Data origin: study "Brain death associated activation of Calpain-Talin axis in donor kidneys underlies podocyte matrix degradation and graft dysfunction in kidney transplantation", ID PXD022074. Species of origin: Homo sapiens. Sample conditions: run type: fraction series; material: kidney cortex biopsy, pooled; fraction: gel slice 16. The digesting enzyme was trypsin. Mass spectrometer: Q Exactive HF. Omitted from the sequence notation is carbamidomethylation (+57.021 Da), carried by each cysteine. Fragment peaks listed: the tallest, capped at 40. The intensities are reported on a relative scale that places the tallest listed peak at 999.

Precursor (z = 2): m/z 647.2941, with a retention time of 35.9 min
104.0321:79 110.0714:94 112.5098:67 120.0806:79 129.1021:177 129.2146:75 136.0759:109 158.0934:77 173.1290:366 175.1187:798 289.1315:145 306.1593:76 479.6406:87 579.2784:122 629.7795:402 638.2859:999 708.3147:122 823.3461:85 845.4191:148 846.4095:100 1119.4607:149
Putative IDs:
* QWRDECLMR (99%)
Modifications: only the fixed ones; Chemical formula: C53H84N18O16S2; Theoretical neutral mass: 1292.5754 Da; Precursor mass error: -1.4 ppm; Share of listed intensity explained: 59%; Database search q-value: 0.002; Protein: Lambda-crystallin homolog (CRYL1, Q9Y2S2); Protein positions: 300-308; Protein's organism: Homo sapiens; Precursor neutral mass: 1292.574 Da; Order not fixed by the main ion series: Q1-R3, C6-L7
Annotation:
104.0321 79 none
110.0714 94 none
112.5098 67 none
120.0806 79 none
129.1021 177 none
129.2146 75 none
136.0759 109 none
158.0934 77 y1-NH3
173.1290 366 none
175.1187 798 y1
289.1315 145 y2-NH3
306.1593 76 y2
479.6406 87 none
579.2784 122 y4
629.7795 402 none
638.2859 999 precursor-H2O++
708.3147 122 y5
823.3461 85 y6
845.4191 148 none
846.4095 100 none
1119.4607 149 b8